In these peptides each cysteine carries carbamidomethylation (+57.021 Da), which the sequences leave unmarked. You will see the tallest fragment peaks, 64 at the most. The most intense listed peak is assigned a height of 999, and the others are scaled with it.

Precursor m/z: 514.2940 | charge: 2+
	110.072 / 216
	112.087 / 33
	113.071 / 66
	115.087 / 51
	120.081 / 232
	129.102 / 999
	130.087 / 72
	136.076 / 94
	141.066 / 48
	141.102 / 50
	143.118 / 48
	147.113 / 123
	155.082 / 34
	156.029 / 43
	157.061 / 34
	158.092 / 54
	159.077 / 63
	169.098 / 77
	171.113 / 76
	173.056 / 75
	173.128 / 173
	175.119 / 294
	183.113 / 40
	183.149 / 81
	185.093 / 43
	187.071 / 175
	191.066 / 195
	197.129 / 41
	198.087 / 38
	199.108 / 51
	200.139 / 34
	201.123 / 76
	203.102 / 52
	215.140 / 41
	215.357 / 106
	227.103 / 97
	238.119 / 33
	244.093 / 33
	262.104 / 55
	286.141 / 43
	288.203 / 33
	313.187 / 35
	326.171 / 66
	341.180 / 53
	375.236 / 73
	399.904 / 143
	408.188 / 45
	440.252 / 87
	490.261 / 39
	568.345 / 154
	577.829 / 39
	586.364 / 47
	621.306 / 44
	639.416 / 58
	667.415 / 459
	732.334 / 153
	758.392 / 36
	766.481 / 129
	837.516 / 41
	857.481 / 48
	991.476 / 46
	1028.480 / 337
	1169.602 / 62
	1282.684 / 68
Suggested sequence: KVSGPVVVADG 0.75
Observed mass: 1026.573 Da
Fragment ions: y2 191.066; y3 262.104; b6 568.345; b7 667.415; b8 766.481; b9 837.516; y2-H2O 173.056; y3-H2O 244.093; b8-NH3(2+) 375.236; a7 639.416

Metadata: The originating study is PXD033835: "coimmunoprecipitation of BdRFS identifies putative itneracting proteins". The sample was prepared from Brachypodium distachyon. Digestion of the proteins employed trypsin. What were the spectra measured on? Q Exactive HF. Where isotope peaks gave a fragment's charge, it was converted to its singly charged m/z.